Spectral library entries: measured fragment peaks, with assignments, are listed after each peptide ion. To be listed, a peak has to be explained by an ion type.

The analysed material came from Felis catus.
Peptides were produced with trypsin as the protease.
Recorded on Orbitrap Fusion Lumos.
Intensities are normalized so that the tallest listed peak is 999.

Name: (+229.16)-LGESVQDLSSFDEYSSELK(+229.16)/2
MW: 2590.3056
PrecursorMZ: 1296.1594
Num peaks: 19
230.170 999 intact tag
315.259 269 a1+
343.253 267 b1+
376.275 566 y1+
400.276 156 b2+
489.359 281 y2+
501.319 185 a3+
529.318 394 b3+
616.347 285 b4+
618.404 186 y3+
687.424 164 y4-H2O+
705.433 193 y4+
715.415 217 b5+
792.465 299 y5+
843.469 158 b6+
955.524 161 y6+
958.501 681 b7+
1084.568 167 y7+
1287.644 228 precursor-NH3++
How sure: near certain